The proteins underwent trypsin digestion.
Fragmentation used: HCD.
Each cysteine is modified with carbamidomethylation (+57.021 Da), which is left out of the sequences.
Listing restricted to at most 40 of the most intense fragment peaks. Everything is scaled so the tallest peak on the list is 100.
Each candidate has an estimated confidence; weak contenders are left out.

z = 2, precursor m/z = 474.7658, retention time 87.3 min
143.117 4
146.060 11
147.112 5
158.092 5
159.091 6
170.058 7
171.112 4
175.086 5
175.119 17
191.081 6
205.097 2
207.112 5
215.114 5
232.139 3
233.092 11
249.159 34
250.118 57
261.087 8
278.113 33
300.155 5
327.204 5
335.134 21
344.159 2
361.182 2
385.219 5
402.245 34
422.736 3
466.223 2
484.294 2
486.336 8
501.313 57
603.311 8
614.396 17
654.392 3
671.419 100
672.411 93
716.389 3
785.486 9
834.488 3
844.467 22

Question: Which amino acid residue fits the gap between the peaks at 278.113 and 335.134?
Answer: They sit 57.021 apart, and that matches glycine (G) (residue mass 57.021).

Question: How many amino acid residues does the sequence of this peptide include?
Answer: Residue count: 9.

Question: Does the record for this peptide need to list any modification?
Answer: None to report.

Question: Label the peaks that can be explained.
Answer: int(GI-CO) (143.117), y1-NH3 (158.092), int(GI) (171.112), y1 (175.119), y2-NH3 (215.114), y2 (232.139), a2 (250.118), b2-NH3 (261.087), b2 (278.113), int(GIVG) (327.204), b3 (335.134), y4-NH3 (385.219), y4 (402.245), y5 (501.313), y6 (614.396), y7-NH3 (654.392), y7 (671.419), y8 (834.488)

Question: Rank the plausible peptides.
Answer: NYGIVGLGR (very strong, 99%)

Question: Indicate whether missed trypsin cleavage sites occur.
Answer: Zero.

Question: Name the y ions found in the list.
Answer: y1, y2, y4, y5, y6, y7 and y8.

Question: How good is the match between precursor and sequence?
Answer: -1.9 ppm, based on a calculated m/z of 474.7667.

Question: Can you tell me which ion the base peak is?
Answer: The signal at m/z 671.419 is annotated y7: the last 7 residues (GIVGLGR), charge 1+.